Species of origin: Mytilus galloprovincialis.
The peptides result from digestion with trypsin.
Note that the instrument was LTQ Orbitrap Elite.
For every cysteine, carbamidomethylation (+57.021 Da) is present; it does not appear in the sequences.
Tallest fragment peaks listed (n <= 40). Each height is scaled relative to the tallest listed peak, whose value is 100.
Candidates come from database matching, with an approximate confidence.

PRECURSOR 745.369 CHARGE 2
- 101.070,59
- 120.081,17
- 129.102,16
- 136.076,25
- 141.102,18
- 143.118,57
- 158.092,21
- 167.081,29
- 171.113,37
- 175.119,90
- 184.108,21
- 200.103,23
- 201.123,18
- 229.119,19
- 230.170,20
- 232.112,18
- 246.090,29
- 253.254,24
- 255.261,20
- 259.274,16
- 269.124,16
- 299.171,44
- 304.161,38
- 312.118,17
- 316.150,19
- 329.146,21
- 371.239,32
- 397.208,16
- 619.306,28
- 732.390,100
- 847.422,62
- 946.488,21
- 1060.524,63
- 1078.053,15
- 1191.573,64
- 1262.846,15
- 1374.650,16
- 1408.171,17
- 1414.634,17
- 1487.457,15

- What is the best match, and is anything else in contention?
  {"VAQMNVDLSVEER": "confident"}

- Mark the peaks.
  101.070 imm. Q; 143.118 a2; 158.092 y1-NH3; 171.113 b2; 175.119 y1; 200.103 int. AQ; 201.123 int. LS; 229.119 int. DL; 246.090 int. MN; 299.171 b3; 304.161 y2; 316.150 int. DLS; 329.146 int. NVD; 619.306 y5; 732.390 y6; 847.422 y7; 946.488 y8; 1060.524 y9; 1191.573 y10

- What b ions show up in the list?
  b2 and b3.

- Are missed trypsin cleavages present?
  Missed cleavages: none.

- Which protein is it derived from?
  14-3-3 protein epsilon (MGAL_10B038779, A0A8B6GKK5), residues 184 to 196.